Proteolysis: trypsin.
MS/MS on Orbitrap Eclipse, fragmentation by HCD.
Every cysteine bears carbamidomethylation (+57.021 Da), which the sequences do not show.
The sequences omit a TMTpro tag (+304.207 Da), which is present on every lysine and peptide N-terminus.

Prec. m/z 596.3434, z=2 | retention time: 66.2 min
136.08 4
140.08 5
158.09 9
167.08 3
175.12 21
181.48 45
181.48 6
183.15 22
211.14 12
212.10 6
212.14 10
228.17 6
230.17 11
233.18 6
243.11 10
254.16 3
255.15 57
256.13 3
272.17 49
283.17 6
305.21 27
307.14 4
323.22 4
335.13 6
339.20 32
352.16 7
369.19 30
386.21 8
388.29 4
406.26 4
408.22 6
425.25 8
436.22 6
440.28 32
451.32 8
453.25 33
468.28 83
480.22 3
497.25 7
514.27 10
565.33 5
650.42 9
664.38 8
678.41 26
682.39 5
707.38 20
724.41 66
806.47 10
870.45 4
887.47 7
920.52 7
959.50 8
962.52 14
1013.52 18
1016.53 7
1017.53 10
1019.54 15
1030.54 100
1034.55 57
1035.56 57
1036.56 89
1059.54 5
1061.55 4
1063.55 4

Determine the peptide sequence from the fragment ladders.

Precursor at m/z 596.3434 and 2+, hence neutral mass 1190.672 Da.

y ions in order from the C-terminus, measured from water plus a proton (19.018):
y1 175.12: +156.10 = R
y2 272.17: +97.05 = P
y3 386.21: +114.04 = N
y4 514.27: +128.06 = Q
y6 724.41: +210.14 = maybe L/I + P; order not shown
Remainder from the last y ion to MH+: 467.27 = Y with the terminal +304.21

Take a proton (1.007) as the start and read the b series from the N-terminus:
b1 468.28: +467.27 = Y with the terminal +304.21
b2 565.33: +97.05 = P
b3 678.41: +113.08 = L/I
b4 806.47: +128.06 = Q
b5 920.52: +114.05 = N
Beyond the last b ion, up to the whole peptide (MH+, less water): 253.15 = maybe P + R; order not shown

Peptide: YPIQNPR | calculated mass: 1190.673 Da. These steps cannot tell L from I.

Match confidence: confident, 99%
Matched peaks: b1 at 468.28, y6 at 724.41, y2-NH3 at 255.15, y2 at 272.17, int(PIQN) at 453.25, int(PIQ) at 339.20, a1 at 440.28, y3-NH3 at 369.19, tag ion at 305.21, b3 at 678.41, y1 at 175.12, y6-NH3 at 707.38, b4 at 806.47, y4 at 514.27, a3 at 650.42, y1-NH3 at 158.09, y3 at 386.21, y4-NH3 at 497.25, b5 at 920.52, b2 at 565.33, Imm-Y at 136.08, y2-H2O at 254.16